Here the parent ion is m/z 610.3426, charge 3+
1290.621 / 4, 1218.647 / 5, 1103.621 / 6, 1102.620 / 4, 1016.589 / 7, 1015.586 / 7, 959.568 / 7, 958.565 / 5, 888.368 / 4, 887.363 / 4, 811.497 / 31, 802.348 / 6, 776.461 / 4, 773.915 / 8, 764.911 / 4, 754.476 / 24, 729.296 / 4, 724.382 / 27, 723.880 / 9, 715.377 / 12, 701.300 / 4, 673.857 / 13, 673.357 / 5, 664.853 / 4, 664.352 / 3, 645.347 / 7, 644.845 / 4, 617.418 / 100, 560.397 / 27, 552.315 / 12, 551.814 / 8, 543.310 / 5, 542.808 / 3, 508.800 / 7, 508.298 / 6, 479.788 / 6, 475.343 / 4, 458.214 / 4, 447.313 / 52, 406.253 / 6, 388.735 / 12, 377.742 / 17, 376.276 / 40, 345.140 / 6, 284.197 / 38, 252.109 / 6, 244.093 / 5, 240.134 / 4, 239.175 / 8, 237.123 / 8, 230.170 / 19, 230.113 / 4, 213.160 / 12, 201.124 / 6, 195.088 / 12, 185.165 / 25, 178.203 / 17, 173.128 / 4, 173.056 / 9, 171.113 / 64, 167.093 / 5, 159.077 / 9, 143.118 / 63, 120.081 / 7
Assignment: AVLVTGADSGFGHGLAK(+229.16) - very strong, 99%
Molecular formula: C79[13C]4H134N21[15N]O24 | Theoretical neutral mass: 1828.0046 Da | Precursor error: +0.8 ppm | Explained intensity: 76% | From protein: Estradiol 17-beta-dehydrogenase 2 (Hsd17b2, P51658) | Species: Mus musculus
Peaks accounted for: imm. F = 120.081, a2 = 143.118, int(TG) = 159.077, int(GH-CO) = 167.093, b2 = 171.113, int(VT-CO) = 173.128, int(VL-CO) = 185.165, int(GH) = 195.088, int(VT) = 201.124, int(VL) = 213.160, int(TGA) = 230.113, tag ion = 230.170, int(GAD) = 244.093, int(GHG) = 252.109, b3 = 284.197, int(TGAD) = 345.140, y1 = 376.276, y5++ = 377.742, y6++ = 406.253, y2 = 447.313, y7++ = 479.788, y8++ = 508.298, y8++ 13C = 508.800, y9-H2O++ = 542.808, y9++ = 551.814, y3 = 560.397, y4 = 617.418, y11++ = 644.845, y12-H2O++ = 664.352, y12-H2O++ 13C = 664.853, y12++ = 673.357, y13++ = 723.880, y5 = 754.476, y6 = 811.497, y7 = 958.565, y8 = 1015.586, y8 13C = 1016.589, y9 = 1102.620

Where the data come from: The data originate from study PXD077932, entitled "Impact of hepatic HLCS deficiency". The origin of the sample is Mus musculus. The sample: run type: fraction series; material: liver; genotype: Hlcs floxed; time: 24 h fasted; tmt mix: eGFP-injected control and iCre-injected Hlcs liver knockout; fraction: 2. The digest was prepared with trypsin. Mass spectrometer Orbitrap Fusion Lumos, fragmentation HCD.